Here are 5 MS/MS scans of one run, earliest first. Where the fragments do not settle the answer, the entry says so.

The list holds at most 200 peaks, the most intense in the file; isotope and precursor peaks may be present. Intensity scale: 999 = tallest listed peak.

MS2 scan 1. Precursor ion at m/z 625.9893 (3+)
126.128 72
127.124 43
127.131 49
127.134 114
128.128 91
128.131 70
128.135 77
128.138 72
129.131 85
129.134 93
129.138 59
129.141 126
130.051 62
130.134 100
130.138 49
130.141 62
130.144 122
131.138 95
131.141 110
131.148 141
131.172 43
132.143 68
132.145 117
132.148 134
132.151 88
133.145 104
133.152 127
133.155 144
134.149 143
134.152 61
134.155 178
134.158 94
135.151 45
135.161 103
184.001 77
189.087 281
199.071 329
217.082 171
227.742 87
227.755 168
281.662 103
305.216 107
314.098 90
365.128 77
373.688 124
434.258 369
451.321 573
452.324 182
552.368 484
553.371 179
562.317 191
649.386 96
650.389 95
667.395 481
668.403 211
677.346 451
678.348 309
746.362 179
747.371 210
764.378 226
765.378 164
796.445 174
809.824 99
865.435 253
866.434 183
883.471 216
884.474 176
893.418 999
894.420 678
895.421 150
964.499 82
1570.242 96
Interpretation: [TMTpro]-EQDSEVSEDTK[TMTpro] as its M+1 isotope - 99%
Identified fragments: 451.32 -> y1 | 552.37 -> y2 | 667.40 -> y3 | 796.45 -> y4 | 883.47 -> y5 | 434.26 -> b1 | 562.32 -> b2 | 677.35 -> b3 | 764.38 -> b4 | 893.42 -> b5 | 649.39 -> y3-H2O | 746.36 -> b4-H2O | 189.09 -> SE-CO internal | 199.07 -> SE-H2O internal | 217.08 -> SE internal | 305.22 -> whole tag | 126.13 -> reporter ion | 127.12 -> reporter ion | 127.13 -> reporter ion | 127.13 -> reporter ion | 128.13 -> reporter ion | 128.13 -> reporter ion | 128.14 -> reporter ion | 128.14 -> reporter ion | 129.13 -> reporter ion | 129.13 -> reporter ion | 129.14 -> reporter ion | 129.14 -> reporter ion | 130.13 -> reporter ion | 130.14 -> reporter ion | 130.14 -> reporter ion | 130.14 -> reporter ion | 131.14 -> reporter ion | 131.14 -> reporter ion | 131.15 -> reporter ion | 132.14 -> reporter ion | 132.15 -> reporter ion | 132.15 -> reporter ion | 132.15 -> reporter ion | 133.15 -> reporter ion | 133.15 -> reporter ion | 133.16 -> reporter ion | 134.15 -> reporter ion | 134.15 -> reporter ion | 134.16 -> reporter ion | 134.16 -> reporter ion | 135.15 -> reporter ion | 135.16 -> reporter ion | 452.32 -> y1 iso1 | 553.37 -> y2 iso1 | 650.39 -> y3-H2O iso1 | 668.40 -> y3 iso1 | 678.35 -> b3 iso1 | 747.37 -> b4-H2O iso1 | 765.38 -> b4 iso1 | 884.47 -> y5 iso1 | 894.42 -> b5 iso1 | 895.42 -> b5 iso2

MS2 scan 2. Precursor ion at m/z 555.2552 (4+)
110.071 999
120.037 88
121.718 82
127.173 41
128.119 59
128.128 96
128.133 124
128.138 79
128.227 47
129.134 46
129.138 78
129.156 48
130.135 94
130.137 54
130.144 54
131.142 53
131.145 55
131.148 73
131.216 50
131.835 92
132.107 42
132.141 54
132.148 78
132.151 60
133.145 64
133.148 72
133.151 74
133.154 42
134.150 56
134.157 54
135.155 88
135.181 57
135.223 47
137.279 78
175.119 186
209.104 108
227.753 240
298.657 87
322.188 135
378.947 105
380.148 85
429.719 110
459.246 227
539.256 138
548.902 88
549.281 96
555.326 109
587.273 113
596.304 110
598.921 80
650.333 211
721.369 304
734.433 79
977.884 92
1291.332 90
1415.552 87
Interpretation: [TMTpro]-SEEAHAEDSVM[Oxidation]DHHFR as its M+1 isotope - 99%
Identified fragments: 175.12 -> y1 | 322.19 -> y2 | 459.25 -> y3 | 596.30 -> y4 | 298.66 -> y4^2+ | 650.33 -> b3 | 721.37 -> b4 | 429.72 -> b5^2+ | 587.27 -> b8^2+ | 209.10 -> AH internal | 110.07 -> imm(H) | 128.13 -> reporter ion | 128.13 -> reporter ion | 128.14 -> reporter ion | 129.13 -> reporter ion | 129.14 -> reporter ion | 130.14 -> reporter ion | 130.14 -> reporter ion | 130.14 -> reporter ion | 131.14 -> reporter ion | 131.15 -> reporter ion | 131.15 -> reporter ion | 132.14 -> reporter ion | 132.15 -> reporter ion | 132.15 -> reporter ion | 133.15 -> reporter ion | 133.15 -> reporter ion | 133.15 -> reporter ion | 133.15 -> reporter ion | 134.15 -> reporter ion | 134.16 -> reporter ion | 135.16 -> reporter ion

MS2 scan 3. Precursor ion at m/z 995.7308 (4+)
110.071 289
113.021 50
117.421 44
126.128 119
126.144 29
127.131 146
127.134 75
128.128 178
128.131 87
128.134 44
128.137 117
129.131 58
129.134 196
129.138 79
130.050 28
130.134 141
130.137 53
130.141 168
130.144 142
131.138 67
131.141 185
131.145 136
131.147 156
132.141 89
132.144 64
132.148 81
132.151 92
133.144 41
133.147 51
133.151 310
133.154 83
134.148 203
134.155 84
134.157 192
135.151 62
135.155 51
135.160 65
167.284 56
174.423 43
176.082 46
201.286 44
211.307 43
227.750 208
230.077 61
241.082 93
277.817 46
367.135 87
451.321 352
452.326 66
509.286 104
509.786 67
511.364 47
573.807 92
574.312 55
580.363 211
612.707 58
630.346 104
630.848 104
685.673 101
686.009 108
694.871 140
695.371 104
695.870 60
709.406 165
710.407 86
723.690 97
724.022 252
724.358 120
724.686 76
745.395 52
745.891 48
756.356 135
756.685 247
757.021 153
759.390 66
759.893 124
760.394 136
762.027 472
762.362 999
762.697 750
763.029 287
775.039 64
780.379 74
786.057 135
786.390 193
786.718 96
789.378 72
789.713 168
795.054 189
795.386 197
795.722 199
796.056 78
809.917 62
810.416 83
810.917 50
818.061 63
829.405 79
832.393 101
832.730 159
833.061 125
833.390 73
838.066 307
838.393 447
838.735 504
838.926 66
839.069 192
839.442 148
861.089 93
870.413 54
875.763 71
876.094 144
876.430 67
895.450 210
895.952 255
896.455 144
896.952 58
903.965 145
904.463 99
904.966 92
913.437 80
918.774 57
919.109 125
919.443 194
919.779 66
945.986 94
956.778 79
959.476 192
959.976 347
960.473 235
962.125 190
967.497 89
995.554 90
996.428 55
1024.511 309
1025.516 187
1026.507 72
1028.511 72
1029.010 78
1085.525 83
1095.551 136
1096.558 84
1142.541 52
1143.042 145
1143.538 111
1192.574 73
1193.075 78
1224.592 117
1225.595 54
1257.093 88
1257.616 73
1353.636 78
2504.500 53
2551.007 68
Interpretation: [TMTpro]-VAQREEELEETGNQHN[Deamidated]DVEIEEAGEEEEK[TMTpro] as its M+1 isotope - 35% / [TMTpro]-VAQREEELEETGN[Deamidated]QHNDVEIEEAGEEEEK[TMTpro] as its M+1 isotope - 30% / [TMTpro]-VAQREEELEETGNQ[Deamidated]HNDVEIEEAGEEEEK[TMTpro] as its M+1 isotope - 20%
Identified fragments under the best match: 451.32 -> y1 | 580.36 -> y2 | 709.41 -> y3 | 967.50 -> y5 | 1024.51 -> y6 | 1095.55 -> y7 | 1224.59 -> y8 | 1353.64 -> y9 | 509.29 -> b6^2+ | 573.81 -> b7^2+ | 630.35 -> b8^2+ | 694.87 -> b9^2+ | 759.39 -> b10^2+ | 809.92 -> b11^2+ | 895.45 -> b13^2+ | 959.48 -> b14^2+ | 685.67 -> b15^3+ | 1085.53 -> b16^2+ | 724.02 -> b16^3+ | 1143.04 -> b17^2+ | 762.36 -> b17^3+ | 1192.57 -> b18^2+ | 1257.09 -> b19^2+ | 876.09 -> b20^3+ | 919.11 -> b21^3+ | 962.13 -> b22^3+ | 789.38 -> y11-H2O^2+ | 838.93 -> y12-H2O^2+ | 110.07 -> imm(H) | 126.13 -> reporter ion | 127.13 -> reporter ion | 127.13 -> reporter ion | 128.13 -> reporter ion | 128.13 -> reporter ion | 128.13 -> reporter ion | 128.14 -> reporter ion | 129.13 -> reporter ion | 129.13 -> reporter ion | 129.14 -> reporter ion | 130.13 -> reporter ion | 130.14 -> reporter ion | 130.14 -> reporter ion | 130.14 -> reporter ion | 131.14 -> reporter ion | 131.14 -> reporter ion | 131.15 -> reporter ion | 131.15 -> reporter ion | 132.14 -> reporter ion | 132.14 -> reporter ion | 132.15 -> reporter ion | 132.15 -> reporter ion | 133.14 -> reporter ion | 133.15 -> reporter ion | 133.15 -> reporter ion | 133.15 -> reporter ion | 134.15 -> reporter ion | 134.16 -> reporter ion | 134.16 -> reporter ion | 135.15 -> reporter ion | 135.16 -> reporter ion | 135.16 -> reporter ion | 452.33 -> y1 iso1 | 509.79 -> b6^2+ iso1 | 574.31 -> b7^2+ iso1 | 630.85 -> b8^2+ iso1 | 686.01 -> b15^3+ iso1 | 695.37 -> b9^2+ iso1 | 695.87 -> b9^2+ iso2 | 710.41 -> y3 iso1 | 724.36 -> b16^3+ iso1 | 724.69 -> b16^3+ iso2 | 759.89 -> b10^2+ iso1 | 760.39 -> b10^2+ iso2 | 762.70 -> b17^3+ iso1 | 763.03 -> b17^3+ iso2 | 810.42 -> b11^2+ iso1 | 810.92 -> b11^2+ iso2 | 876.43 -> b20^3+ iso1 | 895.95 -> b13^2+ iso1 | 896.46 -> b13^2+ iso2 | 896.95 -> b13^2+ iso3 | 919.44 -> b21^3+ iso1 | 919.78 -> b21^3+ iso2 | 959.98 -> b14^2+ iso1 | 960.47 -> b14^2+ iso2 | 1025.52 -> y6 iso1 | 1096.56 -> y7 iso1 | 1143.54 -> b17^2+ iso1 | 1193.08 -> b18^2+ iso1 | 1225.60 -> y8 iso1

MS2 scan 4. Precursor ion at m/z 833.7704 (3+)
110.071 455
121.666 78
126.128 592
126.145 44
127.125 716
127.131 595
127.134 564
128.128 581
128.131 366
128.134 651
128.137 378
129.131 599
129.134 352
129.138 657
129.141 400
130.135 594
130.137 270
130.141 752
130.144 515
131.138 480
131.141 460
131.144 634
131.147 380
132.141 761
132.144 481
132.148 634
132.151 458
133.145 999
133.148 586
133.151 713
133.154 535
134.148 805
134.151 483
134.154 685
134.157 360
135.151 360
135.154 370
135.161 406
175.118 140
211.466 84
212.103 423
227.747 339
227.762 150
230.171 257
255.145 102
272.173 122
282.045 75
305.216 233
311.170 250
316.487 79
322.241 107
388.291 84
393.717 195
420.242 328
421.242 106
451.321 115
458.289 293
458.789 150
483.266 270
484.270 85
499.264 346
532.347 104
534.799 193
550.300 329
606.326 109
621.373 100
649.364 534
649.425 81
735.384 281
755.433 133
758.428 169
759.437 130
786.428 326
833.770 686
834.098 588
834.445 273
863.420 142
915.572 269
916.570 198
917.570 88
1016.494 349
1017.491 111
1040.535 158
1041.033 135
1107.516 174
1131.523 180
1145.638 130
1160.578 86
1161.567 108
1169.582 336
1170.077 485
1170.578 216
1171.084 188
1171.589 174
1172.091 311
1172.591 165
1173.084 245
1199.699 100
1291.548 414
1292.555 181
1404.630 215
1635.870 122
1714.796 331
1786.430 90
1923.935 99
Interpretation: [TMTpro]-DWQEGGYTINDK[TMTpro]PNPR as its M+1 isotope - 90%
Identified fragments: 175.12 -> y1 | 272.17 -> y2 | 483.27 -> y4 | 915.57 -> y5 | 458.29 -> y5^2+ | 1635.87 -> y12 | 420.24 -> b1 | 606.33 -> b2 | 863.42 -> b4 | 255.15 -> y2-NH3 | 305.22 -> whole tag | 126.13 -> reporter ion | 127.13 -> reporter ion | 127.13 -> reporter ion | 127.13 -> reporter ion | 128.13 -> reporter ion | 128.13 -> reporter ion | 128.13 -> reporter ion | 128.14 -> reporter ion | 129.13 -> reporter ion | 129.13 -> reporter ion | 129.14 -> reporter ion | 129.14 -> reporter ion | 130.14 -> reporter ion | 130.14 -> reporter ion | 130.14 -> reporter ion | 130.14 -> reporter ion | 131.14 -> reporter ion | 131.14 -> reporter ion | 131.14 -> reporter ion | 131.15 -> reporter ion | 132.14 -> reporter ion | 132.14 -> reporter ion | 132.15 -> reporter ion | 132.15 -> reporter ion | 133.15 -> reporter ion | 133.15 -> reporter ion | 133.15 -> reporter ion | 133.15 -> reporter ion | 134.15 -> reporter ion | 134.15 -> reporter ion | 134.15 -> reporter ion | 134.16 -> reporter ion | 135.15 -> reporter ion | 135.15 -> reporter ion | 135.16 -> reporter ion | 421.24 -> b1 iso1 | 458.79 -> y5^2+ iso1 | 484.27 -> y4 iso1 | 916.57 -> y5 iso1 | 917.57 -> y5 iso2

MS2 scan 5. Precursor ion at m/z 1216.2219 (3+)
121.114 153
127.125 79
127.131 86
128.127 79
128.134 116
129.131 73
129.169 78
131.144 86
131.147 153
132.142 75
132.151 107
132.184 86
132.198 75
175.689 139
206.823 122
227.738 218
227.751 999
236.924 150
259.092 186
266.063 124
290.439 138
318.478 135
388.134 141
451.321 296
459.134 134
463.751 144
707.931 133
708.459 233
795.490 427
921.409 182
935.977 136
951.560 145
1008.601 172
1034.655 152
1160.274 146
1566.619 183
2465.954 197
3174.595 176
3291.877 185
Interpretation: [TMTpro]-EGDGEEEEEEEVEEEEQEAQGGVSGSLK[TMTpro] as its M+1 isotope - 55% / something else - 45%
Identified fragments: 451.32 -> y1 | 708.46 -> y4 | 795.49 -> y5 | 1008.60 -> y8 | 921.41 -> b6 | 1566.62 -> b11 | 388.13 -> EEE internal | 127.13 -> reporter ion | 127.13 -> reporter ion | 128.13 -> reporter ion | 128.13 -> reporter ion | 129.13 -> reporter ion | 131.14 -> reporter ion | 131.15 -> reporter ion | 132.14 -> reporter ion | 132.15 -> reporter ion

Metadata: Source organism: Homo sapiens. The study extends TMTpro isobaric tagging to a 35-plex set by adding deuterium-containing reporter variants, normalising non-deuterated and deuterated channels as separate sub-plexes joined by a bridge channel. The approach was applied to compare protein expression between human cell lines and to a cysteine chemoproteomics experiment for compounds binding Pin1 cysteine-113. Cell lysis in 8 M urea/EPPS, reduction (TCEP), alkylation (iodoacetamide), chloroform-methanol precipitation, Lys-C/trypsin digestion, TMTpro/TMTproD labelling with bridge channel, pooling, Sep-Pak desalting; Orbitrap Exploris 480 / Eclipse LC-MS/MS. Conditions of this sample: material: cells. Digestion enzyme: trypsin. Spectra were acquired by HCD fragmentation.